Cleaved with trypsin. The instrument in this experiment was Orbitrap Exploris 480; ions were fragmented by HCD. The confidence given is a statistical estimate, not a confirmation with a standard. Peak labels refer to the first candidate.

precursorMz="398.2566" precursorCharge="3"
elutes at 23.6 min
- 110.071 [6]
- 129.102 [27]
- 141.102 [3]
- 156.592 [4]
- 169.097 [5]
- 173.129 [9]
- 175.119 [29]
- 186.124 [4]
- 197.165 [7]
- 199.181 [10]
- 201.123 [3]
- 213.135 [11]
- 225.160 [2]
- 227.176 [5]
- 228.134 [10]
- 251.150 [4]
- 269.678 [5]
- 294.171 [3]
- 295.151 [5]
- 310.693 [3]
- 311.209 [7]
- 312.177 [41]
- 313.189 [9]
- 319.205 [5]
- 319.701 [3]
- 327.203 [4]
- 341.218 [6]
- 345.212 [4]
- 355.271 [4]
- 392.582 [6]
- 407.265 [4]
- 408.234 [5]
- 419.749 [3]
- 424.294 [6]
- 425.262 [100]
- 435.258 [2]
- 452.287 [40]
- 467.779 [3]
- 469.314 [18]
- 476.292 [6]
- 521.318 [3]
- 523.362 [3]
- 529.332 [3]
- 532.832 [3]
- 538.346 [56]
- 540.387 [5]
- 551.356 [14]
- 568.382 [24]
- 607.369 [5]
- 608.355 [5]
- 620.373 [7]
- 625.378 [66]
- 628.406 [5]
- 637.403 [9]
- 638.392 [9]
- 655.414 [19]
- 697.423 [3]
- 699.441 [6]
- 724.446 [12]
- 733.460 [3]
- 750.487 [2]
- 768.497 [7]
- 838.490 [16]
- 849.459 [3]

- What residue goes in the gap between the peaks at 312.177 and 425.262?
  Between the peaks lies a gap of 113.085, matching leucine or isoleucine (L/I), for which the residue mass is 113.084.

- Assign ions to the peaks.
  110.071: imm(H)
156.592: y2^2
173.129: int SI-28
175.119: y1
199.181: int LL-28
201.123: int SI
213.135: y3^2
225.160: b2-17
227.176: int LL
228.134: int LN
251.150: int LH
269.678: y4^2
295.151: y2-17
312.177: y2
319.205: b6-18^2
319.701: b6-17^2
327.203: int LNV
341.218: int LLN
355.271: b3
392.582: precursor-17^3
408.234: y3-17
419.749: y7^2
425.262: y3
452.287: b4-17
467.779: y8-17^2
469.314: b4
476.292: y8^2
521.318: y4-17
532.832: y9^2
538.346: y4
540.387: a5
551.356: b5-17
568.382: b5
607.369: y5-18
608.355: y5-17
625.378: y5
637.403: b6-18
638.392: b6-17
655.414: b6
724.446: y6
750.487: b7-18
768.497: b7
838.490: y7

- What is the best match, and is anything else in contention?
  KLLNVSILHR
Estimated confidence: 0.99
Next best: none found

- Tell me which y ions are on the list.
  y1, y2, y3, y4, y5, y6, y7, y8 and y9.

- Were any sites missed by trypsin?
  The chain stayed uncut after K1, which makes 1.

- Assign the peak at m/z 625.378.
  At m/z 625.378 the ion is y5, which denotes the last 5 residues (SILHR), charge 1+.